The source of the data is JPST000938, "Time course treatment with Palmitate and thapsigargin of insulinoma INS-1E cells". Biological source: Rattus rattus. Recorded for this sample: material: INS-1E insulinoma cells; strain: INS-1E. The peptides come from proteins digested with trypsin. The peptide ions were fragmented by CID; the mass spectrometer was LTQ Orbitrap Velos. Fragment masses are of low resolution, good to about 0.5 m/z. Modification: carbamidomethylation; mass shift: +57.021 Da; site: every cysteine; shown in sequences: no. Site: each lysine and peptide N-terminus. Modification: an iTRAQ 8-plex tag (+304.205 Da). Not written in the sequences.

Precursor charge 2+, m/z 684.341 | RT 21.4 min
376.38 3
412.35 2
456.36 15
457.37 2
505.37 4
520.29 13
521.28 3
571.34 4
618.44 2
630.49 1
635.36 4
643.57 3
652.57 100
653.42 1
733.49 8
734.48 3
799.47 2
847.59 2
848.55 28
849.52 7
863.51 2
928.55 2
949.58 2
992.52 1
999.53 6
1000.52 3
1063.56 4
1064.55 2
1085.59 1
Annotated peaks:
b5	848.55
y4	520.29
b4	733.49
b5 M+1	849.52
y5	635.36
b2	505.37
b1	376.38
y4 M+1	521.28
b4 M+1	734.48
b6	949.58
Sequence: AELDDTPM[Oxidation]R, probability 99%
Mods: oxidation on M8 | Share of listed intensity explained: 32% | Cleavages seen: 5 of 8 | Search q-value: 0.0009 | From protein: Splicing factor proline and glutamine rich (Sfpq, A0ABZ3NND6) | Location: 363-371